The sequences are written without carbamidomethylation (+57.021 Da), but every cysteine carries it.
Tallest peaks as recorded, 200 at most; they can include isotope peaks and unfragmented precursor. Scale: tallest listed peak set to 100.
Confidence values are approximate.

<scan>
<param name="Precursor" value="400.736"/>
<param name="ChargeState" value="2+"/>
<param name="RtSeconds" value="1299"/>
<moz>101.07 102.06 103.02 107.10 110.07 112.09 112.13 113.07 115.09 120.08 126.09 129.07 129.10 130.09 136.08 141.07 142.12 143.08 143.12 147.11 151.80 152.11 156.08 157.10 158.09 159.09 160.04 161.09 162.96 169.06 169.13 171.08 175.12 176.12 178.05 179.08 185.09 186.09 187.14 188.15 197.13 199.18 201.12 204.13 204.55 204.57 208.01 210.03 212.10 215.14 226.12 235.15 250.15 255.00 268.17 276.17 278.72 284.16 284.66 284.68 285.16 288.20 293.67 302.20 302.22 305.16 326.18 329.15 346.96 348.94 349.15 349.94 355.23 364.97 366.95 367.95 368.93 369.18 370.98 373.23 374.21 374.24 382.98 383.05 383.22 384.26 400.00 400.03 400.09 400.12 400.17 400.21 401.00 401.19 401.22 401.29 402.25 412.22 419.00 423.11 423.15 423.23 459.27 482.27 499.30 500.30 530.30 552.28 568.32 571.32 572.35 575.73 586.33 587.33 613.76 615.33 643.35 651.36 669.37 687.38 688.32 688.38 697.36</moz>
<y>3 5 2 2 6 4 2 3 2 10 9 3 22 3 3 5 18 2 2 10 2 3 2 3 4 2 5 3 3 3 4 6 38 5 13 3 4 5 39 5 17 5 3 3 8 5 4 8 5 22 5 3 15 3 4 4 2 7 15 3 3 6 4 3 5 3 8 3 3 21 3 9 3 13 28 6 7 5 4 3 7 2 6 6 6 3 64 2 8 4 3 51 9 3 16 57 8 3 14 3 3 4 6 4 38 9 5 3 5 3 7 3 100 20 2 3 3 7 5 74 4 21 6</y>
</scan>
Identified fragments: 175.12 y1 +R, 288.20 y2 +I, 499.30 y4 +PN, 250.15 y4++, 586.33 y5 +S, 293.67 y5++, 687.38 y6 +T, 215.14 b2 +IT, 158.09 y1-NH3, 482.27 y4-NH3, 568.32 y5-H2O, 284.66 y5-H2O++, 669.37 y6-H2O, 197.13 b2-H2O, 284.16 b3-H2O, 187.14 a2, 157.10 internal-SP-CO, 185.09 internal-SP, 212.10 internal-PN, 412.22 internal-SPNI, 112.09 imm R-NH3, 176.12 y1 M+1, 188.15 a2 M+1, 285.16 y5-H2O++ M+1, 500.30 y4 M+1, 587.33 y5 M+1, 688.38 y6 M+1
Peptide call: ITSPNIR - 0.95
Modifications: none
Molecular formula: C34H61N11O11
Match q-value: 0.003
From protein: Transcription factor 20 (TCF20, Q9UGU0)
Residues: 1359-1365
Observed mass: 799.457 Da
Residues the ladder does not order: P4-N5

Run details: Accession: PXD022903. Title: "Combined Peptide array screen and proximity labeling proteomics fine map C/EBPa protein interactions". Sample from Homo sapiens. Sample details: strain: NB4; material: cells; extract: neutravidin pulldown of biotinylated proteins; method: BioID, label-free DDA, Q Exactive HF-X. Digestion of the proteins employed trypsin. MS2 fragmentation method: HCD.